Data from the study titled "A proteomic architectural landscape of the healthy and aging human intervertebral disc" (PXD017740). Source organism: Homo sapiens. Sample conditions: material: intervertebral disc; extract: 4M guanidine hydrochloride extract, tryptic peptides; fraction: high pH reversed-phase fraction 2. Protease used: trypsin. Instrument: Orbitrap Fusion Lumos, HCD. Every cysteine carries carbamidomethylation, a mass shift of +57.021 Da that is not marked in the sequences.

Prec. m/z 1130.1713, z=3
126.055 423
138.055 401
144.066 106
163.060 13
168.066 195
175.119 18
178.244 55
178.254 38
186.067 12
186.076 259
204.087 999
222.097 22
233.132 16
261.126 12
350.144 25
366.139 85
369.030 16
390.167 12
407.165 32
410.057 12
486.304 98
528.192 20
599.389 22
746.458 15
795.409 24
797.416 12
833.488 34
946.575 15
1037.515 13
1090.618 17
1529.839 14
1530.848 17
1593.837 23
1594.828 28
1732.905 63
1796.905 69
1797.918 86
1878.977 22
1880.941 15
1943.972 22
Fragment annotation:
y1: 175.119
y4: 486.304
y5: 599.389
y6: 746.458
y7: 833.488
y8: 946.575
y10: 1090.618
b2: 261.126
b3: 390.167
a2: 233.132
HexNAc fragment oxonium: 138.055
HexNAc fragment oxonium: 144.066
HexNAc-2H2O oxonium: 168.066
HexNAc-H2O oxonium: 186.076
HexNAc oxonium: 204.087
HexHexNAc oxonium: 366.139
Hex2HexNAc oxonium: 528.192
Y0 2+: 797.416
Y0: 1593.837
Y1: 1796.905
Y0 M+1: 1594.828
Y1 M+1: 1797.918
Shortlist:
- M(+15.99)IENGSLSFLPTLR carrying about 1794 Da of N-glycan of unsettled composition, taking the precursor as the M+1 isotope peak (prob. 90%)
Measured neutral mass: 3387.492 Da